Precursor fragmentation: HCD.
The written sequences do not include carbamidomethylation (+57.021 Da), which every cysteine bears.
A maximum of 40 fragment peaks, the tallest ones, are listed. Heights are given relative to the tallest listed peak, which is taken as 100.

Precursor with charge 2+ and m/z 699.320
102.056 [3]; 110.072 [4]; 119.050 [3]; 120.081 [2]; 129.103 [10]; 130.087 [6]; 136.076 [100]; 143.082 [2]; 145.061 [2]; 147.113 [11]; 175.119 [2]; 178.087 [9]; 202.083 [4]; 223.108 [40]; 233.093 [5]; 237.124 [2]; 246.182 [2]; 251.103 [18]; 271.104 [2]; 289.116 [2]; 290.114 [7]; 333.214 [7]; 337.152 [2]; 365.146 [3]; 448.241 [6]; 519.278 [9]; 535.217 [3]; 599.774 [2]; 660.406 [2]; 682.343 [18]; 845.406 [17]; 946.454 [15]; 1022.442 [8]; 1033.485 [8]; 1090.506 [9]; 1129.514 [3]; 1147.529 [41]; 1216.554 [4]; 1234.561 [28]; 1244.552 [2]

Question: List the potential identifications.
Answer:
* YSGGSTYYADSVK | 0.99

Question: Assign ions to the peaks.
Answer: y(1)-H2O 129.10, y(1)-NH3 130.09, immonium Y 136.08, int SG 145.06, y(1) 147.11, int SGG 202.08, a(2) 223.11, b(2)-H2O 233.09, y(2) 246.18, b(2) 251.10, int SGGS 289.12, b(3)-H2O 290.11, y(3) 333.21, a(4) 337.15, b(4) 365.15, y(4) 448.24, y(5) 519.28, b(6)-H2O 535.22, y(6) 682.34, y(7) 845.41, y(8) 946.45, y(9) 1033.49, y(10) 1090.51, y(11)-H2O 1129.51, y(11) 1147.53, y(12)-H2O 1216.55, y(12) 1234.56

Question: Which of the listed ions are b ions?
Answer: b2 and b4.